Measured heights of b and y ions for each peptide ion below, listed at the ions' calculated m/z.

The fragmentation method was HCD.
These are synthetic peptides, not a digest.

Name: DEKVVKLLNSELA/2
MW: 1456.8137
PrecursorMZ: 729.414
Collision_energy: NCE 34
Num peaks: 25
203.14 63 y2
245.08 24 b2
332.18 3 y3
373.17 36 b3
406.75 5 b7 2+
419.21 3 y4
463.29 4 b8 2+
472.24 100 b4
520.31 5 b9 2+
563.83 4 b10 2+
571.31 63 b5
607.38 4 y11 2+
628.35 24 b11 2+
646.34 3 y6
684.89 4 b12 2+
699.40 10 b6
812.49 27 b7
887.52 18 y8
925.57 23 b8
986.59 20 y9
1039.61 11 b9
1085.66 12 y10
1126.65 7 b10
1213.75 3 y11
1255.69 19 b11

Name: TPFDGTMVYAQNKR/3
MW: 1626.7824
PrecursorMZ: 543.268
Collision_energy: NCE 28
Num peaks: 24
175.12 7 y1
199.11 21 b2
303.21 2 y2
308.68 9 y5 2+
346.18 5 b3
390.21 19 y6 2+
417.26 9 y3
439.75 7 y7 2+
461.20 5 b4
505.27 9 y8 2+
518.22 4 b5
545.32 21 y4
555.79 5 y9 2+
584.30 39 y10 2+
616.35 35 y5
619.27 7 b6
641.81 63 y11 2+
715.35 100 y12 2+
750.31 11 b7
763.87 23 y13 2+
779.42 44 y6
849.38 11 b8
878.48 11 y7
1009.52 4 y8

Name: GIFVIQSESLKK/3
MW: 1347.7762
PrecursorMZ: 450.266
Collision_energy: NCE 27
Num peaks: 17
147.11 7 y1
171.11 26 b2
275.21 5 y2
318.18 9 b3
346.20 2 y6 2+
388.29 2 y3
410.23 9 y7 2+
417.25 2 b4
466.77 71 y8 2+
475.32 8 y4
516.31 32 y9 2+
589.84 100 y10 2+
604.37 5 y5
691.40 36 y6
819.46 32 y7
932.54 43 y8
1031.61 2 y9

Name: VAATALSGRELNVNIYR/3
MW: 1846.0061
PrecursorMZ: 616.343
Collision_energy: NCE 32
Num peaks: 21
171.11 45 b2
175.12 19 y1
242.15 15 b3
338.18 3 y2
343.20 4 b4
414.23 2 b5
451.27 2 y3
565.31 7 y4
588.83 2 y9 2+
617.34 13 y10 2+
660.85 42 y11 2+
664.38 4 y5
717.40 54 y12 2+
752.92 54 y13 2+
778.42 5 y6
803.44 57 y14 2+
838.96 100 y15 2+
874.48 51 y16 2+
891.50 3 y7
956.52 2 b10
1020.55 5 y8